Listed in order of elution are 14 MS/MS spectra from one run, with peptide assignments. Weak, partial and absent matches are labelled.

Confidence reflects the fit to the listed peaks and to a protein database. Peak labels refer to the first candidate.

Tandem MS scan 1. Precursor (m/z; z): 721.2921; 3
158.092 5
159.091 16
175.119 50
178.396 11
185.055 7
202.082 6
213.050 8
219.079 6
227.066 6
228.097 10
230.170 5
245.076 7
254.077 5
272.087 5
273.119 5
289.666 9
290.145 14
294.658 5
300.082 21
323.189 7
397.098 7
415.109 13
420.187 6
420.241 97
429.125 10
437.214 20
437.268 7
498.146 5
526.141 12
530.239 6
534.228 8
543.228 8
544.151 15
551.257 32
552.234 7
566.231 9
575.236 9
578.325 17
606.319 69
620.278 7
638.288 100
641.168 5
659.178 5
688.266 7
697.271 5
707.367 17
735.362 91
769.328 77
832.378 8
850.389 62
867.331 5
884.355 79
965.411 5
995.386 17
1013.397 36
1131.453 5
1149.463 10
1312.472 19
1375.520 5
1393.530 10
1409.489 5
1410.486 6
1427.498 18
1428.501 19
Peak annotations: 175.119 -> y1+, 290.145 -> y2+, 437.214 -> y3+, 551.257 -> y4+, 638.288 -> y5+, 769.328 -> y6+, 884.355 -> y7+, 1013.397 -> y8+, 1312.472 -> y11+, 1427.498 -> y12+, 420.241 -> b1+, 606.319 -> b2+, 735.362 -> b3+, 850.389 -> b4+, 965.411 -> b5+, 1149.463 -> b7+, 1393.530 -> b9+, 158.092 -> y1-NH3+, 273.119 -> y2-NH3+, 420.187 -> y3-NH3+, 534.228 -> y4-NH3+, 620.278 -> y5-H2O+, 867.331 -> y7-NH3+, 995.386 -> y8-H2O+, 1409.489 -> y12-H2O+, 832.378 -> b4-H2O+, 1131.453 -> b7-H2O+, 1375.520 -> b9-H2O+, 578.325 -> a2+, 707.367 -> a3+, 185.055 -> DS[-18.0106] internal, 202.082 -> SN internal, 219.079 -> MS internal, 227.066 -> ED-H2O internal, 245.076 -> ED internal, 300.082 -> DDS[-18.0106] internal, 415.109 -> DDS[-18.0106]D internal, 429.125 -> EDDS[-18.0106] internal, 159.091 -> imm. W, 1410.486 -> y12-H2O+ isotope, 1428.501 -> y12+ isotope
Sequence: [+304.2071]-DWEDDS[-18.0106]DEDMSNFDR
Match probability: 85%
Precursor mass error: +1.9 ppm
Organism: Homo sapiens
Measured neutral mass: 2160.854 Da
Order taken from the database: S6-D7

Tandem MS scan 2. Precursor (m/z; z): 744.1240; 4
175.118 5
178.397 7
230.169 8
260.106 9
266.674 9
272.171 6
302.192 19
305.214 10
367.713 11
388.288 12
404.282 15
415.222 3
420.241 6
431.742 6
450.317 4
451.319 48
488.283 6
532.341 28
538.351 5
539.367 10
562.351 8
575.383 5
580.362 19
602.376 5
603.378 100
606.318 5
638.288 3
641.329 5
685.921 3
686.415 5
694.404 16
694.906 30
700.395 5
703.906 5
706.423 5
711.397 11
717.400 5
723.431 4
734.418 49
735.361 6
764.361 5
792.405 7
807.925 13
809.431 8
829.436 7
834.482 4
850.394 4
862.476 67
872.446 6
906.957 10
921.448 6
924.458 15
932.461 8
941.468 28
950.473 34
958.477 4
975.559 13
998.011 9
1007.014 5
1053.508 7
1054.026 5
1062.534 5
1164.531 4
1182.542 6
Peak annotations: 451.319 -> y1+, 580.362 -> y2+, 694.404 -> y3+, 809.431 -> y4+, 924.458 -> y5+, 1053.508 -> y6+, 1182.542 -> y7+, 807.925 -> y8++, 872.446 -> y9++, 404.282 -> b1+, 532.341 -> b2+, 603.378 -> b3+, 734.418 -> b4+, 862.476 -> b5+, 975.559 -> b6+, 562.351 -> y2-H2O+, 792.405 -> y4-NH3+, 1164.531 -> y7-H2O+, 906.957 -> y10-H3PO4++, 950.473 -> y11-H3PO4++, 1007.014 -> y12-H3PO4++, 575.383 -> a3+, 706.423 -> a4+, 834.482 -> a5+, 260.106 -> MQ internal, 305.214 -> whole tag
Sequence: [+304.2071]-VQAMQISS[+79.9663]EK[+304.2071]EEDDNEK[+304.2071] at M+1
Match probability: 90%
Close rivals: [+304.2071]-VQAMQIS[+79.9663]SEK[+304.2071]EEDDNEK[+304.2071] at M+1 (5%)
Organism: Homo sapiens
Measured neutral mass: 2972.467 Da (M+1 peak)
Order taken from the database: S7-S8

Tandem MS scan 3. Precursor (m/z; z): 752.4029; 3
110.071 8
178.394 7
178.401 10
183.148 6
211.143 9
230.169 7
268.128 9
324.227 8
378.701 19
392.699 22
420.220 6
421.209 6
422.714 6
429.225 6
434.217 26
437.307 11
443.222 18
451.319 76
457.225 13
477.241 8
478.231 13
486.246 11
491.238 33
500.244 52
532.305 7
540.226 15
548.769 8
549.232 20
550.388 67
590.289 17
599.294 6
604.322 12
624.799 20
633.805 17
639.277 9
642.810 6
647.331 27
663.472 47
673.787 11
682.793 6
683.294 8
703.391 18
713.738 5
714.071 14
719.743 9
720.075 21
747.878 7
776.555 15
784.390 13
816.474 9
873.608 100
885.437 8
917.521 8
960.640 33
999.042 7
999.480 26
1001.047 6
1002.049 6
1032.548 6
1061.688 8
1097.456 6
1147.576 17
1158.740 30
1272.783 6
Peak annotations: 451.319 -> y1+, 550.388 -> y2+, 663.472 -> y3+, 776.555 -> y4+, 873.608 -> y5+, 437.307 -> y5++, 960.640 -> y6+, 1061.688 -> y7+, 1158.740 -> y8+, 1272.783 -> y9+, 1097.456 -> b7+, 549.232 -> b7++, 532.305 -> b3-H3PO4+, 647.331 -> b4-H3PO4+, 784.390 -> b5-H3PO4+, 392.699 -> b5-H3PO4++, 885.437 -> b6-H3PO4+, 443.222 -> b6-H3PO4++, 999.480 -> b7-H3PO4+, 500.244 -> b7-H3PO4++, 540.226 -> b7-H2O++, 548.769 -> b8-H3PO4++, 599.294 -> b9-H3PO4++, 639.277 -> b9-H2O++, 642.810 -> b10-H3PO4++, 682.793 -> b10-H2O++, 747.878 -> b12-H3PO4++, 719.743 -> parent-H3PO4+++, 183.148 -> PL-CO internal, 211.143 -> PL internal, 324.227 -> PLL internal, 110.071 -> imm. H, 683.294 -> b10-H2O++ isotope, 720.075 -> parent-H3PO4+++ isotope
Sequence: [+304.2071]-TGS[+79.9663]DHTNPTSPLLVK[+304.2071]
Match probability: 50%
Close rivals: [+304.2071]-T[+79.9663]GSDHTNPTSPLLVK[+304.2071] (45%)
Organism: Homo sapiens
Measured neutral mass: 2254.187 Da

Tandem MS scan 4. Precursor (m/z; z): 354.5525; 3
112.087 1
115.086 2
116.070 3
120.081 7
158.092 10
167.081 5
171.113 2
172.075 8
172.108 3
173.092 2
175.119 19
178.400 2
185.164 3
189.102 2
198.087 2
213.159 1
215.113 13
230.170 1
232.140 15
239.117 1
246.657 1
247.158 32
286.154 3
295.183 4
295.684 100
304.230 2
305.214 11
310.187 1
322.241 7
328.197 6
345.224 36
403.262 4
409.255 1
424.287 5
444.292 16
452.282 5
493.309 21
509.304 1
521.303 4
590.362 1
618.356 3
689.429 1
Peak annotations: 175.119 -> y1+, 232.140 -> y2+, 345.224 -> y3+, 444.292 -> y4+, 452.282 -> b1+, 521.303 -> b2+, 618.356 -> b3+, 158.092 -> y1-NH3+, 215.113 -> y2-NH3+, 328.197 -> y3-NH3+, 424.287 -> a1+, 493.309 -> a2+, 590.362 -> a3+, 167.081 -> S[-18.0106]P internal, 171.113 -> LG internal, 185.164 -> VL-CO internal, 213.159 -> VL internal, 112.087 -> imm. R-NH3, 120.081 -> imm. F, 305.214 -> whole tag
Sequence: [+304.2071]-FS[-18.0106]PVLGR
Match probability: 85%
Precursor mass error: +0.3 ppm
Organism: Homo sapiens
Measured neutral mass: 1060.636 Da
Order taken from the database: none

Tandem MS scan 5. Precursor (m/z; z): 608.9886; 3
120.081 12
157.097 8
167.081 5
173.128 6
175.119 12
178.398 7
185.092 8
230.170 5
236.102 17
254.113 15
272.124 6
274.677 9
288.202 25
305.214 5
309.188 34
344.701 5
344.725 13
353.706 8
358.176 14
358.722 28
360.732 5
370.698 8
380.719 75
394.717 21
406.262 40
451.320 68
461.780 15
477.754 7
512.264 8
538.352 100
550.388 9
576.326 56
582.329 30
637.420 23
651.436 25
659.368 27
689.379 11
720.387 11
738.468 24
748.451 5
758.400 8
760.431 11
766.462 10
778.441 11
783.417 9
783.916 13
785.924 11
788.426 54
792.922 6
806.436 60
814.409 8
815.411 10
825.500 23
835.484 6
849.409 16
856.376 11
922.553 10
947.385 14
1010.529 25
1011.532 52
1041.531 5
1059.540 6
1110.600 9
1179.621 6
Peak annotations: 175.119 -> y1+, 288.202 -> y2+, 274.677 -> b2++, 358.176 -> b3++, 814.409 -> b4+, 1010.529 -> b6+, 309.188 -> b3-H3PO4++, 358.722 -> b4-H3PO4++, 120.081 -> imm. F, 305.214 -> whole tag, 815.411 -> b4+ isotope, 1011.532 -> b6+ isotope
Sequence: [+304.2071]-SRS[+79.9663]VPVSFYEIR at M+1
Match probability: 40%
Measured neutral mass: 1823.944 Da (M+1 peak)

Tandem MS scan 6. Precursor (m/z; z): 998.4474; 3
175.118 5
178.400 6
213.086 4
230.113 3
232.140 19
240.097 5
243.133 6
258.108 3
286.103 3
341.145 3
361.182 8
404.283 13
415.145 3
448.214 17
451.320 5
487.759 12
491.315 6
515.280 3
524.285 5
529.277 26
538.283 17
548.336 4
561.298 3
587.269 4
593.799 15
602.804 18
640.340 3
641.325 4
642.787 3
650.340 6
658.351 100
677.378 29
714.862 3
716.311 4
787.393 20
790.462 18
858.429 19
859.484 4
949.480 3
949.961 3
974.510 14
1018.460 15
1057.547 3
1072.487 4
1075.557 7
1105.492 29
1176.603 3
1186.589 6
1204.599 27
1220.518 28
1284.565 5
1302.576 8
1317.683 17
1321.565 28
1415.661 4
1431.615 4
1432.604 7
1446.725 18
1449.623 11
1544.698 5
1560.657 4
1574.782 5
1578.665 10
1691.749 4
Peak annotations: 175.118 -> y1+, 232.140 -> y2+, 361.182 -> y3+, 448.214 -> y4+, 561.298 -> y5+, 658.351 -> y6+, 787.393 -> y7+, 858.429 -> y8+, 1018.460 -> y9+, 1105.492 -> y10+, 1220.518 -> y11+, 1321.565 -> y12+, 1449.623 -> y13+, 1578.665 -> y14+, 1691.749 -> y15+, 404.283 -> b1+, 491.315 -> b2+, 548.336 -> b3+, 677.378 -> b4+, 790.462 -> b5+, 1072.487 -> b7+, 1302.576 -> b9+, 1415.661 -> b10+, 1544.698 -> b11+, 640.340 -> y6-H2O+, 641.325 -> y6-NH3+, 1431.615 -> y13-H2O+, 1432.604 -> y13-NH3+, 716.311 -> y13-H2O++, 1560.657 -> y14-H2O+, 859.484 -> b6-H3PO4+, 974.510 -> b7-H3PO4+, 1075.557 -> b8-H3PO4+, 1204.599 -> b9-H3PO4+, 1284.565 -> b9-H2O+, 1317.683 -> b10-H3PO4+, 1446.725 -> b11-H3PO4+, 1574.782 -> b12-H3PO4+, 230.113 -> QT internal, 240.097 -> EQ-H2O internal, 243.133 -> EI internal, 258.108 -> EQ internal
Sequence: [+304.2071]-VSGEIS[+79.9663]DTELEQTDSC[+57.0215]AEPLSEGR
Match probability: 99%
Precursor mass error: +0.8 ppm
Organism: Homo sapiens
Measured neutral mass: 2992.320 Da
Peptide ends: one end was not made by the enzyme
Order taken from the database: S6-D7, T8-E9

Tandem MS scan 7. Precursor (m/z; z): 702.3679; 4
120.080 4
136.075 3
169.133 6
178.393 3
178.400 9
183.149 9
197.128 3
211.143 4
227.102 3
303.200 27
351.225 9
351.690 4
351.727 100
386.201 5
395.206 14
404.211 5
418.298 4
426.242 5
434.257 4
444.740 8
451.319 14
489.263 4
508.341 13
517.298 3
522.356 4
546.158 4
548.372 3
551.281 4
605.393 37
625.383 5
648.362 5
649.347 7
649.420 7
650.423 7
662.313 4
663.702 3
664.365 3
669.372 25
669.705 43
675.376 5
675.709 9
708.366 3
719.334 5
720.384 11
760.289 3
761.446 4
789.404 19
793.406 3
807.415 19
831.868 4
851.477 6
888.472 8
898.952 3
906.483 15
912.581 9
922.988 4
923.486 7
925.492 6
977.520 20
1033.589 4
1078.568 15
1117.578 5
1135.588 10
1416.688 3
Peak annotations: 451.319 -> y1+, 508.341 -> y2+, 605.393 -> y3+, 303.200 -> y3++, 351.727 -> y4++, 912.581 -> y6+, 434.257 -> b1+, 649.347 -> b4+, 720.384 -> b5+, 807.415 -> b6+, 906.483 -> b7+, 977.520 -> b8+, 1078.568 -> b9+, 1135.588 -> b10+, 789.404 -> b6-H2O+, 888.472 -> b7-H2O+, 1117.578 -> b10-H2O+, 1416.688 -> b13-H2O+, 169.133 -> PV-CO internal, 183.149 -> PL-CO internal, 197.128 -> PV internal, 211.143 -> PL internal
Sequence: [+304.2071]-EGGTASVATGPDSPS[+79.9663]PVPLPPGK[+304.2071]
Match probability: 50%
Close rivals: [+304.2071]-EGGTASVATGPDS[+79.9663]PSPVPLPPGK[+304.2071] (45%)
Organism: Homo sapiens
Measured neutral mass: 2805.442 Da

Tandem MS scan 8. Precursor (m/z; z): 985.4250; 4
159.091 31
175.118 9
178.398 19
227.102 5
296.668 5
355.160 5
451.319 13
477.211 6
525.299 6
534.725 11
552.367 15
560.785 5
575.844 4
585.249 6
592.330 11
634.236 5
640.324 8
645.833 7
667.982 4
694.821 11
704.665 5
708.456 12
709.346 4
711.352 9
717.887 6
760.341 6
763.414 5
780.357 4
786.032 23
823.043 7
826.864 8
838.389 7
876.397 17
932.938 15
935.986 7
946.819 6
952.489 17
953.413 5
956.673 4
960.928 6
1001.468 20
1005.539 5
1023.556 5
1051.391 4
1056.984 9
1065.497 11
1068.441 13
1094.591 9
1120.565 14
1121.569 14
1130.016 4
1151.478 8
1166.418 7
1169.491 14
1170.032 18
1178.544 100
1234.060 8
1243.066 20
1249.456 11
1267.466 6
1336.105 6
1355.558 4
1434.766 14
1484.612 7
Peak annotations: 175.118 -> y1+, 592.330 -> y4+, 296.668 -> y4++, 1120.565 -> y8+, 560.785 -> y8++, 826.864 -> y12++, 876.397 -> y13++, 932.938 -> y14++, 1001.468 -> y15++, 667.982 -> y15+++, 1065.497 -> y16++, 1130.016 -> y17++, 1178.544 -> y18++, 786.032 -> y18+++, 1243.066 -> y19++, 1336.105 -> y20++, 525.299 -> b2+, 640.324 -> b3+, 1051.391 -> b6+, 1166.418 -> b7+, 1267.466 -> b8+, 1056.984 -> y16-NH3++, 1170.032 -> y18-NH3++, 1234.060 -> y19-H2O++, 709.346 -> b4-H3PO4+, 838.389 -> b5-H3PO4+, 953.413 -> b6-H3PO4+, 1068.441 -> b7-H3PO4+, 1169.491 -> b8-H3PO4+, 1249.456 -> b8-H2O+, 1355.558 -> b9-H3PO4+, 1484.612 -> b10-H3PO4+, 227.102 -> EP internal, 355.160 -> PEQ internal, 159.091 -> imm. W, 1121.569 -> y8+ isotope
Sequence: [+304.2071]-GYDS[+79.9663]EDDTWEPEQHLVNC[+57.0215]EEYIHDFNRR at M+1
Match probability: 99%
Organism: Homo sapiens
Measured neutral mass: 3937.671 Da (M+1 peak)
Order taken from the database: G1-Y2, S4-D6, N17-E20, Y21-D24, F25-R27

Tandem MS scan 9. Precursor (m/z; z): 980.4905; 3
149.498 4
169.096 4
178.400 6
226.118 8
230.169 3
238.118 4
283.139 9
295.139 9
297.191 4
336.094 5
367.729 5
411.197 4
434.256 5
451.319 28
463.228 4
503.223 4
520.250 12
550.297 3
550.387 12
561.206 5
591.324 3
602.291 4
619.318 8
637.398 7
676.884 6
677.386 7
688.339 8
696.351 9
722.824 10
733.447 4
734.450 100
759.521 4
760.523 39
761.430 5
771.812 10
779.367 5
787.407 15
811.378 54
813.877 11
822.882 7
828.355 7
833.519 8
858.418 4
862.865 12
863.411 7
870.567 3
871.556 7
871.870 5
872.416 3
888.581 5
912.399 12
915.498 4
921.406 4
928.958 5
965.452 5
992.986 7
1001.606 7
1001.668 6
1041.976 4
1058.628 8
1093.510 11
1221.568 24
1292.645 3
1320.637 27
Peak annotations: 451.319 -> y1+, 637.398 -> y2+, 734.450 -> y3+, 367.729 -> y3++, 833.519 -> y4+, 1001.606 -> y6+, 1058.628 -> y7+, 434.256 -> b1+, 696.351 -> b3+, 811.378 -> b4+, 965.452 -> b6+, 1093.510 -> b7+, 1221.568 -> b8+, 1320.637 -> b9+, 676.884 -> y10-H3PO4++, 1292.645 -> a9+, 169.096 -> PA internal, 226.118 -> PQ internal, 283.139 -> PGQ internal, 336.094 -> PAS[+79.9663] internal, 411.197 -> PGQQ internal, 550.297 -> PQGPAV internal, 561.206 -> PAS[+79.9663]PQ internal, 677.386 -> y10-H3PO4++ isotope
Sequence: [+304.2071]-EFDDPGQQVPAS[+79.9663]PQGPAVPWK[+304.2071] at M+1
Match probability: 85%
Close rivals: [+304.2071]-EFDDPGQQVPAS[+79.9663]PQ[+0.9840]GPAVPWK[+304.2071] (10%)
Organism: Homo sapiens
Measured neutral mass: 2938.450 Da (M+1 peak)
Order taken from the database: F2-D3, P5-G6, P10-Q14, P16-A17

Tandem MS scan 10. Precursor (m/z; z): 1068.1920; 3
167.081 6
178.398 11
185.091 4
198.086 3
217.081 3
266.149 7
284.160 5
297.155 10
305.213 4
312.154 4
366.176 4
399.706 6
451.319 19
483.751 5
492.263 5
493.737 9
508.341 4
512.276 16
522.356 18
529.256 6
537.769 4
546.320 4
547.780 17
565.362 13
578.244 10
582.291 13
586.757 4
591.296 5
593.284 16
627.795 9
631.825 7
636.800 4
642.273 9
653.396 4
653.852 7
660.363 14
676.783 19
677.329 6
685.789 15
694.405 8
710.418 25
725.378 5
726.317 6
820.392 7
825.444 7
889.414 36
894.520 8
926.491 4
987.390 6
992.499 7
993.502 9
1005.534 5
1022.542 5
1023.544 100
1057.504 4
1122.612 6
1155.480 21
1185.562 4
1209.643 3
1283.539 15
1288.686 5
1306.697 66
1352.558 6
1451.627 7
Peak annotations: 451.319 -> y1+, 522.356 -> y2+, 653.396 -> y3+, 710.418 -> y4+, 546.320 -> b3+, 660.363 -> b4+, 820.392 -> b5+, 987.390 -> b6+, 1155.480 -> b8+, 1283.539 -> b9+, 1005.534 -> y7-NH3+, 1288.686 -> y10-NH3+, 889.414 -> b6-H3PO4+, 1057.504 -> b8-H3PO4+, 1185.562 -> b9-H3PO4+, 1352.558 -> b10-H2O+, 1451.627 -> b11-H2O+, 266.149 -> VPS-H2O internal, 284.160 -> VPS internal, 297.155 -> PAQ internal, 305.213 -> whole tag
Sequence: [+304.2071]-PGSNC[+57.0215]S[+79.9663]PAQSVLSEVPSVPTNGMAK[+304.2071]
Match probability: 90%
Precursor mass error: -4.8 ppm
Organism: Homo sapiens
Measured neutral mass: 3201.554 Da
Order taken from the database: P1-S3, P7-A8, S10-N21

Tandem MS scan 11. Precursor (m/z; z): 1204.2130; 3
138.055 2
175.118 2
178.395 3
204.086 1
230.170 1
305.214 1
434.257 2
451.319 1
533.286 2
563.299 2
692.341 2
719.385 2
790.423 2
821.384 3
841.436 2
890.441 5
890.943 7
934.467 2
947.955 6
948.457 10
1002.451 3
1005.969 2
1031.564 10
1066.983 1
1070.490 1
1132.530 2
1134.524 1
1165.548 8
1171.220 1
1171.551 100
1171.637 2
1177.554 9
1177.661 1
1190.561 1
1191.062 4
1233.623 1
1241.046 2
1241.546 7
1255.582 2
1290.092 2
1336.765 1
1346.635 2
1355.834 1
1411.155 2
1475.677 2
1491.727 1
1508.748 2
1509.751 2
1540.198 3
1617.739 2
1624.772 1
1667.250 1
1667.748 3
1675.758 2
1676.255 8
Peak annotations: 175.118 -> y1+, 533.286 -> y5+, 719.385 -> y7+, 790.423 -> y8+, 1031.564 -> y10+, 1233.623 -> y12+, 1509.751 -> y14+, 1624.772 -> y15+, 890.943 -> y16++, 948.457 -> y17++, 1005.969 -> y18++, 1070.490 -> y19++, 1134.524 -> y20++, 1191.062 -> y21++, 1255.582 -> y22++, 434.257 -> b1+, 563.299 -> b2+, 692.341 -> b3+, 821.384 -> b4+, 934.467 -> b5+, 1491.727 -> y14-H2O+, 1290.092 -> y23-H3PO4++, 1346.635 -> y24-H3PO4++, 1411.155 -> y25-H3PO4++, 1475.677 -> y26-H3PO4++, 1540.198 -> y27-H3PO4++, 1132.530 -> b7-H3PO4+, 1617.739 -> b11-H3PO4+, 1002.451 -> b14-H3PO4++, 1066.983 -> b15-H3PO4++, 1241.546 -> b18-H3PO4++, 1171.551 -> parent-H3PO4+++, 305.214 -> whole tag
Sequence: [+304.2071]-EEEEIS[+79.9663]ELQEDDRDQ[+0.9840]FSDQLASVGMLGR
Match probability: 70%
Close rivals: [+304.2071]-EEEEIS[+79.9663]ELQEDDRDQFSDQLASVGMLGR at M+1 (20%)
Organism: Homo sapiens
Measured neutral mass: 3609.617 Da

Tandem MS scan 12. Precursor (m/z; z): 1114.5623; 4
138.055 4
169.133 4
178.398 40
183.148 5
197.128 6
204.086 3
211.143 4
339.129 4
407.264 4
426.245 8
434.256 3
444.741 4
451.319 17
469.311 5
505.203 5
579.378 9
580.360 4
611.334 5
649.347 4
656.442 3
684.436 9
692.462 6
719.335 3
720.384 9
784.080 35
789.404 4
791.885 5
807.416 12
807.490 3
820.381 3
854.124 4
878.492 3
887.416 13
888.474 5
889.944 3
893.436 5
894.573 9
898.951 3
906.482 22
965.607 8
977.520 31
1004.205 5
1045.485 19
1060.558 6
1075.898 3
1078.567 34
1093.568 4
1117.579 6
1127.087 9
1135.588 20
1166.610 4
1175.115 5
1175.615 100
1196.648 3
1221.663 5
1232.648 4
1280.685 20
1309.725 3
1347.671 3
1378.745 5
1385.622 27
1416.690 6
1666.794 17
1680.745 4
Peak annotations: 426.245 -> y4+, 887.416 -> y8+, 1045.485 -> y10+, 1385.622 -> y14+, 1666.794 -> y17+, 1127.087 -> y20++, 1175.615 -> y21++, 784.080 -> y21+++, 1280.685 -> y23++, 854.124 -> y23+++, 1378.745 -> y25++, 434.256 -> b1+, 649.347 -> b4+, 720.384 -> b5+, 807.416 -> b6+, 906.482 -> b7+, 977.520 -> b8+, 1078.567 -> b9+, 1135.588 -> b10+, 1232.648 -> b11+, 1347.671 -> b12+, 1166.610 -> y21-H2O++, 789.404 -> b6-H2O+, 888.474 -> b7-H2O+, 1060.558 -> b9-H2O+, 1117.579 -> b10-H2O+, 1416.690 -> b13-H3PO4+, 1680.745 -> b15-H2O+, 878.492 -> a7+, 169.133 -> PV-CO internal, 183.148 -> PL-CO internal, 197.128 -> PV internal, 211.143 -> PL internal, 407.264 -> PVPL internal, 684.436 -> PPGK[+304.2071] internal, 894.573 -> PLPPGK[+304.2071] internal
Sequence: [+304.2071]-EGGTASVATGPDS[+79.9663]PSPVPLPPGK[+304.2071]PALPGADGTPFGC[+57.0215]PPGR at M+1
Match probability: 70%
Close rivals: [+304.2071]-EGGTASVATGPDSPS[+79.9663]PVPLPPGK[+304.2071]PALPGADGTPFGC[+57.0215]PPGR at M+1 (25%)
Organism: Homo sapiens
Measured neutral mass: 4454.220 Da (M+1 peak)

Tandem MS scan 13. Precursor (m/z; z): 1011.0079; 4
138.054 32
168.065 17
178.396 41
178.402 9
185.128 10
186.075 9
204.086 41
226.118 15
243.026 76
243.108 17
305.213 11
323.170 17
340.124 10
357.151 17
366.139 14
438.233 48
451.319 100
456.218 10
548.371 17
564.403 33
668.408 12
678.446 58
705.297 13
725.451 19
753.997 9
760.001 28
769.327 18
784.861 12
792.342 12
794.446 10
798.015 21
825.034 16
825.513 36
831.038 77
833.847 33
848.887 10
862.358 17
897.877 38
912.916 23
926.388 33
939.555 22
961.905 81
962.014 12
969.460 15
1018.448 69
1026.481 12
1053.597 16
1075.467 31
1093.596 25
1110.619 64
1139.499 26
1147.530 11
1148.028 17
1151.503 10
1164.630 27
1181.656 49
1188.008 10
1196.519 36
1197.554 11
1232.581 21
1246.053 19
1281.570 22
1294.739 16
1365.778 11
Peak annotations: 451.319 -> y1+, 564.403 -> y2+, 678.446 -> y3+, 825.513 -> y4+, 939.555 -> y5+, 1053.597 -> y6+, 1110.619 -> y7+, 1181.656 -> y8+, 1294.739 -> y9+, 1365.778 -> y10+, 1151.503 -> b7+, 705.297 -> b9++, 769.327 -> b10++, 833.847 -> b11++, 862.358 -> b12++, 897.877 -> b13++, 926.388 -> b14++, 961.905 -> b15++, 1018.448 -> b16++, 1075.467 -> b17++, 1139.499 -> b18++, 1196.519 -> b19++, 1246.053 -> b20++, 1281.570 -> b21++, 1093.596 -> y7-NH3+, 1164.630 -> y8-NH3+, 794.446 -> b4-H2O+, 784.861 -> b11-H3PO4++, 848.887 -> b13-H3PO4++, 912.916 -> b15-H3PO4++, 969.460 -> b16-H3PO4++, 1026.481 -> b17-H3PO4++, 1147.530 -> b19-H3PO4++, 1188.008 -> b19-NH3++, 1232.581 -> b21-H3PO4++, 185.128 -> AI internal, 243.108 -> NQ internal, 357.151 -> NQN internal, 456.218 -> NQNV internal, 305.213 -> whole tag, 1148.028 -> b19-H3PO4++ isotope
Sequence: [+304.2071]-YRTSGS[+79.9663]DEEQEGAGAINQNVALAIAGNNFNLK[+304.2071] at M+1
Match probability: 45%
Close rivals: [+304.2071]-YRTS[+79.9663]GSDEEQEGAGAINQNVALAIAGNNFNLK[+304.2071] at M+1 (40%); [+304.2071]-YRT[+79.9663]SGSDEEQEGAGAINQNVALAIAGNNFNLK[+304.2071] at M+1 (10%)
Organism: Homo sapiens
Measured neutral mass: 4040.002 Da (M+1 peak)

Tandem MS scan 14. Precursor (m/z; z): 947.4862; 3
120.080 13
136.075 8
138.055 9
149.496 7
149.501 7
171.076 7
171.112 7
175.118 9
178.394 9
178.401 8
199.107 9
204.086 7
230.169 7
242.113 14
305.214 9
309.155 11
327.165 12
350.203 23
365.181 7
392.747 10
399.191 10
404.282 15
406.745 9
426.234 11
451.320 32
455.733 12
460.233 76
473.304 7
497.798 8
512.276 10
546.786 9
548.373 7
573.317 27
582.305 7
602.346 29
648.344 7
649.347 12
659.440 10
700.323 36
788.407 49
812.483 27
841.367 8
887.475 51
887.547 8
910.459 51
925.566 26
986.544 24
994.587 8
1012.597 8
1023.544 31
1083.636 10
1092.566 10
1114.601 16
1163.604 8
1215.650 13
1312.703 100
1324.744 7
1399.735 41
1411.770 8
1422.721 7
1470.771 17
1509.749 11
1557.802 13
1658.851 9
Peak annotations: 175.118 -> y1+, 460.233 -> y4+, 573.317 -> y5+, 788.407 -> y7+, 887.475 -> y8+, 986.544 -> y9+, 1114.601 -> y10+, 1215.650 -> y11+, 1312.703 -> y12+, 1399.735 -> y13+, 1470.771 -> y14+, 1557.802 -> y15+, 1658.851 -> y16+, 404.282 -> b1+, 700.323 -> b3+, 910.459 -> b5+, 1023.544 -> b6+, 648.344 -> y12-NH3++, 473.304 -> b2-H3PO4+, 602.346 -> b3-H3PO4+, 812.483 -> b5-H3PO4+, 925.566 -> b6-H3PO4+, 1012.597 -> b7-H3PO4+, 1092.566 -> b7-H2O+, 1083.636 -> b8-H3PO4+, 1163.604 -> b8-H2O+, 1422.721 -> b11-H2O+, 1509.749 -> b12-H2O+, 171.112 -> PT-CO internal, 199.107 -> PT internal, 309.155 -> PTQ-H2O internal, 327.165 -> PTQ internal, 426.234 -> PTQV internal, 305.214 -> whole tag
Sequence: [+304.2071]-VS[+79.9663]EPLLSATSASPTQVVSQLPMGR at M+1
Match probability: 90%
Organism: Homo sapiens
Measured neutral mass: 2839.437 Da (M+1 peak)
Order taken from the database: S2-E3, P4-L5, S7-A8, S18-Q19, P21-G23

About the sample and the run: The sample was taken from Homo sapiens. The study examines the dependency of acute leukemia cells on noncanonical PI3Kγ signaling, including PAK1 as a substrate, and the effects of the PI3Kγ inhibitor eganelisib. These runs are two injections of one TMTpro-18plex multiplexed phosphopeptide-enriched sample, so the conditions are mixed within each run. Recorded for this sample: extract: phosphopeptide enrichment (Fe-NTA). The protein sample was treated with trypsin for digestion. Acquired on Orbitrap Fusion Lumos with HCD.